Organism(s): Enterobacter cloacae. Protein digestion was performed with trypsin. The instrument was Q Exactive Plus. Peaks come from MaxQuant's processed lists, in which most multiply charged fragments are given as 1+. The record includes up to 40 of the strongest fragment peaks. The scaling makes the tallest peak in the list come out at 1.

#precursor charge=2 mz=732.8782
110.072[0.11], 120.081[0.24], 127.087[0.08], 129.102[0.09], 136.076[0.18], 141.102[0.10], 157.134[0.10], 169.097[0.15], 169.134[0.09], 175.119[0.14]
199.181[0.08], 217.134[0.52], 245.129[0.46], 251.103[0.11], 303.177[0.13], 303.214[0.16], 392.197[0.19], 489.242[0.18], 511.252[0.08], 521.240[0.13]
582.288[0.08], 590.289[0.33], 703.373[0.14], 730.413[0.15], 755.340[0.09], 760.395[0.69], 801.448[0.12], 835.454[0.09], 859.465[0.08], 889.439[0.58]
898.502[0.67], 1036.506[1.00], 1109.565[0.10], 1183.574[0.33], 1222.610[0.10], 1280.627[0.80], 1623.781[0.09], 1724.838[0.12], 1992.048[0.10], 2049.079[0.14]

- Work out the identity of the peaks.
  {"175.12": "y1 +R", "303.18": "y2 +Q", "489.24": "y4 +GE", "590.29": "y5 +T", "703.37": "y6 +L", "760.40": "y7 +G", "889.44": "y8 +E", "1036.51": "y9 +F", "1183.57": "y10 +F", "1280.63": "y11 +P", "157.13": "a2", "141.10": "internal AP-CO", "169.10": "internal AP", "217.13": "internal PF-CO", "245.13": "internal PF", "392.20": "internal PFF", "521.24": "internal PFFE", "120.08": "imm(F)"}

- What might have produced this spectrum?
  LAPFFEGLTGEQR, 99%

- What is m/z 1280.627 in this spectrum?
  At m/z 1280.627 the ion is y11, which denotes the last 11 residues (PFFEGLTGEQR), charge 1+.

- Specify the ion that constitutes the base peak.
  Peak at m/z 1036.506, assigned y9: the last 9 residues (FEGLTGEQR), charge 1+.

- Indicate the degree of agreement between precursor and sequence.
  The calculated m/z comes out at 732.8777, for an error of +0.7 ppm.

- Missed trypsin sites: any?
  Count: 0.